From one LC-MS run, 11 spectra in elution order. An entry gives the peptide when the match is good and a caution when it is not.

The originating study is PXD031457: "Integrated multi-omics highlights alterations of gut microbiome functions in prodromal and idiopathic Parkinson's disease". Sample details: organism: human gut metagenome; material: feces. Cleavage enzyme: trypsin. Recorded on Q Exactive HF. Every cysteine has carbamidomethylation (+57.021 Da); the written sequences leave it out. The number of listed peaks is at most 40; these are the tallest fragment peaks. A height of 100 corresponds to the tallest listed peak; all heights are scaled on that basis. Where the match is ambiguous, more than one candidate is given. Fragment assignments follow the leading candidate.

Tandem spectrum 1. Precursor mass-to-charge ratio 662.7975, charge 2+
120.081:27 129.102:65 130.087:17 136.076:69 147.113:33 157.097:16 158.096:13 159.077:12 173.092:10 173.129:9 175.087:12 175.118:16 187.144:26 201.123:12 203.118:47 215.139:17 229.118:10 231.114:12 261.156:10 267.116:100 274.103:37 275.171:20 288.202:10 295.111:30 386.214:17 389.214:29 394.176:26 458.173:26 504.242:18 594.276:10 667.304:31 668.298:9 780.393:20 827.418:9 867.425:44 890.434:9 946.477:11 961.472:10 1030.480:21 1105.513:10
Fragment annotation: 267.116: a2, 136.076: Imm-Y, 129.102: y1-H2O, 867.425: y8, 147.113: y1, 667.304: y6, 295.111: b2, 389.214: y4, 120.081: Imm-F, 394.176: b3-CH4SO, 458.173: b3, 1030.480: y9, 780.393: y7, 275.171: y3, 504.242: y5, 130.087: y1-NH3, 201.123: y2-NH3, 231.114: b2-CH4SO, 668.298: y6 13C
Likeliest peptide: M[Oxidation]FYSIYDNGAK [confident]

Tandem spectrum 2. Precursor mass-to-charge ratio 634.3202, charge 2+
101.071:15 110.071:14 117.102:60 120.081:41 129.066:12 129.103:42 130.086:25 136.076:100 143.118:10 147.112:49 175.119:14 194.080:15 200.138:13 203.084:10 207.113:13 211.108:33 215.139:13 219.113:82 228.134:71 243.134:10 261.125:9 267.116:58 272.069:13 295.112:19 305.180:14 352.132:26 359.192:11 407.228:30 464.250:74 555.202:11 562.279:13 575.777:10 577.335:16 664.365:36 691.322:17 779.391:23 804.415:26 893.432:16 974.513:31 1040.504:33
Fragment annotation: 136.076: Imm-Y, 464.250: y4, 228.134: b2, 147.112: y1, 129.103: y1-H2O, 120.081: Imm-F, 664.365: y6, 211.108: b2-NH3, 1040.504: y9, 407.228: y3, 130.086: y1-NH3, 779.391: y7, 893.432: y8, 577.335: y5, 101.071: Imm-Q, 200.138: a2, 575.777: y10-H2O++, 261.125: int(PY)
Likeliest peptide: VQFNN[Deamidated]SIGPYK [confident]

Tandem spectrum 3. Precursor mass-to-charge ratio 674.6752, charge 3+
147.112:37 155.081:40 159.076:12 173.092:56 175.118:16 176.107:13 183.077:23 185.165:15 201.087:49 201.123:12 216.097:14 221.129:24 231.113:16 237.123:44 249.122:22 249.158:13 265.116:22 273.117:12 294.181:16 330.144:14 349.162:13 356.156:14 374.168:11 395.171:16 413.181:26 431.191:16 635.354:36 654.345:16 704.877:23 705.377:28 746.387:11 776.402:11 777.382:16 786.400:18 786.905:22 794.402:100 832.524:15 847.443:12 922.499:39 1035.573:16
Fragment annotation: 794.402: y7, 173.092: a2, 201.087: b2, 237.123: int(TY-CO), 922.499: y8, 147.112: y1, 705.377: y13++ 13C, 221.129: int(FT-CO), 704.877: y13++, 183.077: b2-H2O, 265.116: int(TY), 786.905: y14++ 13C, 249.122: int(FT), 786.400: y14++, 231.113: int(FT-H2O), 294.181: y2, 654.345: y12++, 1035.573: y9, 777.382: y7-NH3, 431.191: b4-H2O, 216.097: int(SQ), 330.144: b3-H2O, 159.076: int(TG), 273.117: int(GSQ), 374.168: int(TGSQ), 776.402: y7-H2O
Likeliest peptide: EAFTYTGSQIKPTTSNFK isolated at M+2 [confident]

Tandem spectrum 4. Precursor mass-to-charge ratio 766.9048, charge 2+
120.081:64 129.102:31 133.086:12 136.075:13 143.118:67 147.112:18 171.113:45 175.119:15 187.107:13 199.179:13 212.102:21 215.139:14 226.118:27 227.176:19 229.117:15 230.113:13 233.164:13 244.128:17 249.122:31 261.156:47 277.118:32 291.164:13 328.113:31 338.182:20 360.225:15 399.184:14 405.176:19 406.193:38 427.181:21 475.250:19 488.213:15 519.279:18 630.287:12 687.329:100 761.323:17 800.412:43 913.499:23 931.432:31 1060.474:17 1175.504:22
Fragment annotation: 687.329: y6, 120.081: Imm-F, 261.156: y2, 800.412: y7, 277.118: b2, 129.102: y1-H2O, 328.113: int(PDD), 249.122: a2, 913.499: y8, 212.102: int(QT-H2O), 427.181: int(PDDV), 227.176: int(LI), 475.250: y4, 405.176: b3, 147.112: y1, 244.128: y2-NH3, 360.225: y3, 488.213: b4-H2O, 215.139: int(TL), 199.179: int(LI-CO), 230.113: int(QT)
Likeliest peptide: FEQTLILPDDVNK isolated at M+1 [confident]

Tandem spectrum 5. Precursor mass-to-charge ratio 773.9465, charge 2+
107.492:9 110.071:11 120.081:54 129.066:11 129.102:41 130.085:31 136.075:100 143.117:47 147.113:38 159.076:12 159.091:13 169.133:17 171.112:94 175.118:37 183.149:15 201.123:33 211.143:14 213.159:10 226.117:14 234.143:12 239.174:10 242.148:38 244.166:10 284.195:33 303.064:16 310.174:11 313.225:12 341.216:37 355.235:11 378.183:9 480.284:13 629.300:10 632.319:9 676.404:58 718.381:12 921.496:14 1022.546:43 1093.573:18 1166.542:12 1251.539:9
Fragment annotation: 136.075: Imm-Y, 171.112: b2, 676.404: y6, 143.117: a2, 1022.546: y10, 129.102: y1-H2O, 242.148: int(GLA), 147.113: y1, 341.216: b4, 284.195: b3, 130.085: y1-NH3, 1093.573: y11, 921.496: y9, 480.284: y4, 159.076: int(TG), 313.225: a4, 310.174: y2, 355.235: int(LGLA), 213.159: int(VL)
Likeliest peptide: AVLGLATGSTPVGLYK [confident]

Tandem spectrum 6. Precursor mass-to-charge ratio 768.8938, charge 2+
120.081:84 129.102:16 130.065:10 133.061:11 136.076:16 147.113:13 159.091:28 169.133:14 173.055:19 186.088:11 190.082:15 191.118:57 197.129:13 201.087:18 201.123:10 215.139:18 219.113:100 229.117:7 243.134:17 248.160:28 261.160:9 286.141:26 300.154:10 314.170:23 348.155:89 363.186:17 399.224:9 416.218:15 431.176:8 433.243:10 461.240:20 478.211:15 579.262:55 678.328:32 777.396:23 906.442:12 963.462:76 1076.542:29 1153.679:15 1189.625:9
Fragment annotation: 219.113: b2, 348.155: b3, 120.081: Imm-F, 963.462: y9, 191.118: a2, 579.262: y5, 678.328: y6, 1076.542: y10, 248.160: y2, 286.141: int(GEV), 777.396: y7, 314.170: int(AEL), 461.240: b4, 215.139: int(EL-CO), 201.087: int(AE), 243.134: int(EL), 363.186: y3, 129.102: y1-H2O, 478.211: y4, 147.113: y1, 906.442: y8, 300.154: int(LGE), 433.243: a4, 201.123: int(VT), 1189.625: y11, 399.224: int(LGEV), 431.176: int(VTDS[Formyl]), 229.117: int(EV)
Likeliest peptide: FAELLGEVVTDS[Formyl]TK [leaning]; or FAELLGEVVTDST[Formyl]K [doubtful]
Too few site-determining ions to place the modification firmly.

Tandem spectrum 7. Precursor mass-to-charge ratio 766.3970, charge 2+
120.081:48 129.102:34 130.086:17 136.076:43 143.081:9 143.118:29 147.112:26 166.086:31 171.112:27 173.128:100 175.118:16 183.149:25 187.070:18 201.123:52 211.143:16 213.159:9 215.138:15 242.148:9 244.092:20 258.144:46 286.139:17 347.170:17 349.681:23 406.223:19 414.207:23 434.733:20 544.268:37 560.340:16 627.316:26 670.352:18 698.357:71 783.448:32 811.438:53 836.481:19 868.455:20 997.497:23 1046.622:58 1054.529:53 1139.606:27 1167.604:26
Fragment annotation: 698.357: b8, 1054.529: b12, 811.438: b9, 120.081: Imm-F, 783.448: a9, 166.086: y1, 1139.606: a13, 1167.604: b13, 627.316: b7, 414.207: b4, 997.497: b11, 349.681: b8++, 868.455: b10, 434.733: b10++, 244.092: int(GEG), 406.223: b9++, 670.352: a8, 347.170: y3-H2O, 242.148: int(AIG)
Likeliest peptide: RAADAAAAIGEGLQAF [confident]

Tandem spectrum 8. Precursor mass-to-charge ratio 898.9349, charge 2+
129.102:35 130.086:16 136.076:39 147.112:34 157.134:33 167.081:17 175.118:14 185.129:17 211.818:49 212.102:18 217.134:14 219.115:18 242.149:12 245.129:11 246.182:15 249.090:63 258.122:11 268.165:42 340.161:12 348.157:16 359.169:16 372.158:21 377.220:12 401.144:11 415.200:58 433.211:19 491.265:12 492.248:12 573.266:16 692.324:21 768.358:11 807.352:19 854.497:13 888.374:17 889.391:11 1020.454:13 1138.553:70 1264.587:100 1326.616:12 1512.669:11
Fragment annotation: 1264.587: y11, 249.090: int(TM[Oxidation]), 415.200: b4-H2O, 268.165: b3-H2O, 129.102: y1-H2O, 147.112: y1, 157.134: a2, 692.324: y6, 807.352: y7, 433.211: b4, 185.129: b2, 348.157: int(TM[Oxidation]V), 573.266: int(PFNVD), 130.086: y1-NH3, 359.169: int(PFN), 246.182: y2, 217.134: int(PF-CO), 1020.454: y9, 492.248: y4, 377.220: y3, 889.391: y8-NH3, 245.129: int(PF)
Likeliest peptide: ALTM[Oxidation]VPFNVDAEDMVK isolated at M+1 [confident]

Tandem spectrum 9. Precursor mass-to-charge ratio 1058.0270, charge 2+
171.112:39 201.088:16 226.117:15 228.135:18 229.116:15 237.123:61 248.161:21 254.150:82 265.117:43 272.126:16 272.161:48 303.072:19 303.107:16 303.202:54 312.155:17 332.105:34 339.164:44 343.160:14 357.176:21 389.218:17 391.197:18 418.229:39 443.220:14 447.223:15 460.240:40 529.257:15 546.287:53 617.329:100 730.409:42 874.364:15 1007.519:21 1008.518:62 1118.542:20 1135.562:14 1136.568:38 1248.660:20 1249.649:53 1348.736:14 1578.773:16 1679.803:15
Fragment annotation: 617.329: y6, 254.150: b3-H2O, 1008.518: y9 13C, 237.123: int(TY-CO), 303.202: y3, 546.287: y5, 1249.649: y11, 272.161: b3, 265.117: int(TY), 730.409: y7, 418.229: y4, 171.112: b2, 1136.568: y10, 332.105: int(TDD), 357.176: int(LQ[Deamidated]N), 1007.519: y9, 1118.542: y10-H2O, 391.197: int(NYL), 272.126: int(DGV), 1578.773: y14, 529.257: y5-NH3, 1679.803: y15, 443.220: int(DDVL), 1348.736: y12
Likeliest peptide: GLTYTDDVLQ[Deamidated]NYLAQDGVK isolated at M+1 [tentative]; or GLTYTDDVLQN[Deamidated]YLAQDGVK isolated at M+1 [tentative]; or GLTYTDDVLQNYLAQDGVK isolated at M+2 [doubtful]
Deamidation and a 13C precursor both add about 1 Da.

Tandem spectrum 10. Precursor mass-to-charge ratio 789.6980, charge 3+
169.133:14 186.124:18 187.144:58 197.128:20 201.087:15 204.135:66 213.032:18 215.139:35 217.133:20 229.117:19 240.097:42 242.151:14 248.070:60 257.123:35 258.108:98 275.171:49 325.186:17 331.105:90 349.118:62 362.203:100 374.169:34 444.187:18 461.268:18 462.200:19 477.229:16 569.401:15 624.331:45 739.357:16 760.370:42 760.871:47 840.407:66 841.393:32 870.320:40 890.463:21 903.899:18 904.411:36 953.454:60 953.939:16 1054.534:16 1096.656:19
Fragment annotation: 362.203: y4, 331.105: b3-H2O, 840.407: y8, 204.135: y2, 349.118: b3, 248.070: b2, 953.454: y18++, 187.144: int(TI-CO), 275.171: y3, 624.331: y6, 870.320: b8, 904.411: y17++ 13C, 215.139: int(TI), 197.128: int(TI-H2O), 462.200: b4, 903.899: y17++, 186.124: y2-H2O, 444.187: b4-H2O, 461.268: y5, 1054.534: y10, 739.357: y7
Likeliest peptide: SCTIVGDDPFAQTITDYVSAGK, carrying a sodium ion in place of a proton (+21.982 Da) at an undetermined site [fairly confident]

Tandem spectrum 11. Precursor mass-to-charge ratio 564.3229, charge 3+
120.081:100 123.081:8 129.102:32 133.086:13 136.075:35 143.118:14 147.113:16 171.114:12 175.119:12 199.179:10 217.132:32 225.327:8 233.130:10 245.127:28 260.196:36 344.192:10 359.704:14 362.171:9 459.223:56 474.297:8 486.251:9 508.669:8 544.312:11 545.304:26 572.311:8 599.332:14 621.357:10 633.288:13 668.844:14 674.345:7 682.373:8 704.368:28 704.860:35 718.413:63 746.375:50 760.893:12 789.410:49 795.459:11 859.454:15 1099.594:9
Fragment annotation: 120.081: Imm-F, 718.413: y6, 459.223: int(PFVD), 746.375: b6, 260.196: y2, 129.102: y1-H2O, 147.113: y1, 859.454: b7, 359.704: y6++, 633.288: b5, 795.459: b7-CH4SO, 621.357: y5, 344.192: int(PFV), 233.130: a2, 362.171: int(FVD), 486.251: int(IKDE), 682.373: b6-CH4SO, 572.311: int(PFVDL), 474.297: y4
Likeliest peptide: M[Oxidation]IKDELILPFVDLK isolated at M+1 [confident]